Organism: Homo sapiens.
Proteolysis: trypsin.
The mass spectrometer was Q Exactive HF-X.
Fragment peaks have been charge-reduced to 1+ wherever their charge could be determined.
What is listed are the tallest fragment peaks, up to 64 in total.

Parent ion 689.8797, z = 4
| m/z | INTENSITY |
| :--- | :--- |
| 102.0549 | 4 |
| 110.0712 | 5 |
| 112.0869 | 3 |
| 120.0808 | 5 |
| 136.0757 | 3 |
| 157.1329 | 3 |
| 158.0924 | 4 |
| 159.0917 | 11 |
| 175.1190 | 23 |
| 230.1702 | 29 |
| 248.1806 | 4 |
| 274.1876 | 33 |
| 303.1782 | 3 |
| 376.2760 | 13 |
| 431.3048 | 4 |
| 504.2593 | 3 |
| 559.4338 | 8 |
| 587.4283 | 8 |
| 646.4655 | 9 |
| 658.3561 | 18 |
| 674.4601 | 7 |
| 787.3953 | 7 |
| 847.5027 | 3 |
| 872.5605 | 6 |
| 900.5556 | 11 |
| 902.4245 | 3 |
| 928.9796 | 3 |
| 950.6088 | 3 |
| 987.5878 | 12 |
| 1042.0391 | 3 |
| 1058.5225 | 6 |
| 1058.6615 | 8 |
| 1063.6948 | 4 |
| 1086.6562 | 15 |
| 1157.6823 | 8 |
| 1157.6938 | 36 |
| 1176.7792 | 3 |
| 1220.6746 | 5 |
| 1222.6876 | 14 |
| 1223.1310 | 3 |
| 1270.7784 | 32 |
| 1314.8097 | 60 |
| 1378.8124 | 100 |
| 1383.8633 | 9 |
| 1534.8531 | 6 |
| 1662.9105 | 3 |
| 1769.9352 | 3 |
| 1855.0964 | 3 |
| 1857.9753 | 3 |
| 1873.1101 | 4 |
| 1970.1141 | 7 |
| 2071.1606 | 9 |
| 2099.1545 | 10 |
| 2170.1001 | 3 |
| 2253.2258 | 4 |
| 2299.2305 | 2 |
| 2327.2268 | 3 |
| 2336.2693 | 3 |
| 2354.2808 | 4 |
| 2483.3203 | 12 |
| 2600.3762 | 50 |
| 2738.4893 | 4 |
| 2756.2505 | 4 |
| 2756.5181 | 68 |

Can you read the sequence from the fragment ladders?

The precursor at m/z 689.8797 with charge 4+ has a neutral mass of 2755.490 Da.

y ladder from the C-terminus, baseline water + proton = 19.018:
y1 175.1190: +156.1012 = R
y2 274.1876: +99.0686 = V
y(n) 658.3561: +384.1685 = an unresolved gap
y(n) 787.3953: +129.0392 = E
y(n) 902.4245: +115.0292 = D
y(n) 1058.5225: +156.0980 = R
y(n) 1769.9352: +711.4127 = an unresolved gap
From: last y ion; to: whole peptide (MH+); difference: 986.56 = an unresolved gap

b fragments, read from the N-terminus, starting with one proton (1.007):
b1 587.4283: +586.4210 = K(+229.16) with the terminal +229.16
b2 674.4601: +87.0318 = S
b4 900.5556: +226.0955 = perhaps E + P (order unknown)
b5 987.5878: +87.0322 = S
b6 1086.6562: +99.0684 = V
b7 1157.6938: +71.0376 = A
b8 1270.7784: +113.0846 = L/I
b9 1383.8633: +113.0849 = L/I
b(n) 1855.0964: +471.2331 = an unresolved gap
b(n) 1970.1141: +115.0177 = D
b(n) 2099.1545: +129.0404 = E
b(n) 2253.2258: +154.0713 = perhaps G + P (order unknown)
b(n) 2354.2808: +101.0550 = T
b(n) 2483.3203: +129.0395 = E
Difference between MH+ less water and the last b ion: 255.17 = perhaps R + V (order unknown)

Given the precursor mass, the b ion at 1383.8633 and the y ion at 1058.5225 break bonds that are 315.12 apart: perhaps E + W (order unknown)

Partial sequence: [TMT6plex]-K[TMT6plex]S[226.0955 Da]SVALL[315.12 Da]RDE[154.0713 Da]TEVR. Read L as L or I.

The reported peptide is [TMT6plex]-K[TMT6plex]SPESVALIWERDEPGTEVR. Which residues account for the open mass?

226.0955 Da is PE, whose residues add up to 226.095.
315.12 Da is WE, whose residues add up to 315.122.
154.0713 Da is PG, whose residues add up to 154.074.
Whole peptide: calculated 2755.491 Da, measured 2755.490.

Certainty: 99%
Assigned peaks: precursor (2756.52); b7 (1157.69); y2 (274.19); b8 (1270.78); cleaved tag (230.17); y1 (175.12); y6 (658.36); b6 (1086.66); b5 (987.59); b18 (2483.32); W immonium (159.09); b4 (900.56); b14 (2099.15); b9 (1383.86); a14 (2071.16); a2 (646.47); a6 (1058.66); a1 (559.43); b1 (587.43); b13 (1970.11); b2 (674.46); y7 (787.40); y9 (1058.52); a4 (872.56); y1-NH3 (158.09); b17 (2354.28); E immonium (102.05); b16 (2253.23); y8 (902.42); b17-H2O (2336.27); R-NH3 immonium (112.09); y16^2 (928.98); y15 (1769.94); b12 (1855.10)